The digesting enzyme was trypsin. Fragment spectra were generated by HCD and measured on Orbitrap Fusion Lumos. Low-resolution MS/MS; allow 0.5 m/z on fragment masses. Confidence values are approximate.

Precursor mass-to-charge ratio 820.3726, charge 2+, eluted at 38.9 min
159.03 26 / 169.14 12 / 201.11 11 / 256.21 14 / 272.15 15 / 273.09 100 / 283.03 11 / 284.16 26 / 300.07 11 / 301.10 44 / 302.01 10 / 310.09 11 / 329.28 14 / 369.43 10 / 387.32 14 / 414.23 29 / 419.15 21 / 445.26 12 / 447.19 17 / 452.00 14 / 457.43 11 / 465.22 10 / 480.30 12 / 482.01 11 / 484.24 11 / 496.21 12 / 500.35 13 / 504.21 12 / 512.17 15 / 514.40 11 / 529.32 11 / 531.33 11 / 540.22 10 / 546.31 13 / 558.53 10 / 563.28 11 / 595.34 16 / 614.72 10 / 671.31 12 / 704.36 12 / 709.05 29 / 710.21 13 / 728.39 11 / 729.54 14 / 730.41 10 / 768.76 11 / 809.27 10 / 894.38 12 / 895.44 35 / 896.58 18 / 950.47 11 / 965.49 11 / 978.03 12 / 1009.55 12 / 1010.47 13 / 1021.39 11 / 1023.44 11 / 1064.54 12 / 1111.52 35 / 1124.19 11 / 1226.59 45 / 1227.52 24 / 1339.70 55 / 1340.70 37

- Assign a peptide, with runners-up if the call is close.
  1. NWLDTDWNDYVAK [99%]

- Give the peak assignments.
  159.03 -> imm W, 201.11 -> y2-NH3, 273.09 -> a2, 283.03 -> b2-H2O, 284.16 -> b2-NH3, 301.10 -> b2, 414.23 -> b3, 480.30 -> y4, 512.17 -> b4-NH3, 529.32 -> b4, 595.34 -> y5, 728.39 -> b6-NH3, 895.44 -> y7, 896.58 -> y7 M+1, 1010.47 -> y8, 1111.52 -> y9, 1226.59 -> y10, 1227.52 -> y10 M+1, 1339.70 -> y11, 1340.70 -> y11 M+1